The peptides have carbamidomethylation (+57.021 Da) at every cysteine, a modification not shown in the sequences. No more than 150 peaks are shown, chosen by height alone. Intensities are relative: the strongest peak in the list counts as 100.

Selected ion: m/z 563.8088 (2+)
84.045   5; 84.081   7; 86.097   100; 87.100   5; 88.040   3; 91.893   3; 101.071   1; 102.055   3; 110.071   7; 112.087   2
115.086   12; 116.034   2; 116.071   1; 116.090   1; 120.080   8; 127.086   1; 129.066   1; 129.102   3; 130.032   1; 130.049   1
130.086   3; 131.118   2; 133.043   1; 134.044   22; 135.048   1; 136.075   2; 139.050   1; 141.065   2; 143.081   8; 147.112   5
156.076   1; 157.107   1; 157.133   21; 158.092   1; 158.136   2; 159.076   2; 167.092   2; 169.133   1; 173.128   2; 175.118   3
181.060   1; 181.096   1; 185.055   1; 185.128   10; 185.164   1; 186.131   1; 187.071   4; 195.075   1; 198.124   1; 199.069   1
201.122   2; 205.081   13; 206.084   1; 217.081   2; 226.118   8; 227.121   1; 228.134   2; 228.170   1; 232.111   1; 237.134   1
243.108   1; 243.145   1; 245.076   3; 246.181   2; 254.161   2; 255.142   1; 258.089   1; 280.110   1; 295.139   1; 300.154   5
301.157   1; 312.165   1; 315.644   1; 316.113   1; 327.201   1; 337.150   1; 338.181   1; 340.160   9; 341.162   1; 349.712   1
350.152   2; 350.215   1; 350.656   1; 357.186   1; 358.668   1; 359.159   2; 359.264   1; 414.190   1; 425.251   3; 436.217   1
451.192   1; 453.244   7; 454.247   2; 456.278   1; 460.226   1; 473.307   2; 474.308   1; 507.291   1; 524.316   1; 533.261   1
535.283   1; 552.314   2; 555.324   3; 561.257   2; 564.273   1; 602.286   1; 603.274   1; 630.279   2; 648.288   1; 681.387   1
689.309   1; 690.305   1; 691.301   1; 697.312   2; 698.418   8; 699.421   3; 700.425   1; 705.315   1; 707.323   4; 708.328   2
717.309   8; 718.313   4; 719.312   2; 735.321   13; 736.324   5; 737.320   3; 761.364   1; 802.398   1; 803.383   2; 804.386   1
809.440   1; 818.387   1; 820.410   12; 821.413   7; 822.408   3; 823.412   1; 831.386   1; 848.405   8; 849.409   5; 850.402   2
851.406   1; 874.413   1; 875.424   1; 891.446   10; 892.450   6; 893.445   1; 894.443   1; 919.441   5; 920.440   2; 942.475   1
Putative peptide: LADEPQNLVK
Posterior probability: 90%
Chemical formula: C49H83N13O17
Monoisotopic mass: 1125.6030 Da
Explained intensity: 43%
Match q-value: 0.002
Protein: Albumin (ALB, A0A6I9IHM8)
Residues: 403-412
Protein's organism: Vicugna pacos
Neutral mass: 1125.603 Da
What each peak is:
147.112 y1
246.181 y2
359.264 y3
473.307 y4
698.418 y6
349.712 y6²⁺
185.128 b2
300.154 b3
129.102 y1-H2O
130.086 y1-NH3
228.170 y2-H2O
456.278 y4-NH3
681.387 y6-NH3
157.133 a2
316.113 int. ADE
327.201 int. NLV
340.160 int. PQN
453.244 int. PQNL
552.314 int. PQNLV
84.045 imm E-H2O
84.081 imm K-NH3
86.097 imm L/I
88.040 imm D
101.071 imm Q
102.055 imm E
87.100 imm L/I iso1
158.136 a2 iso1
186.131 b2 iso1
301.157 b3 iso1
341.162 int. PQN iso1
350.215 y6²⁺ iso1
454.247 int. PQNL iso1
474.308 y4 iso1
699.421 y6 iso1
700.425 y6 iso2

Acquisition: The specimen is from Vicugna pacos. The sample: material: follicular fluid; time: preovulatory (7-9 mm follicles). Cleaved with trypsin. Run on Q Exactive, fragmented with HCD.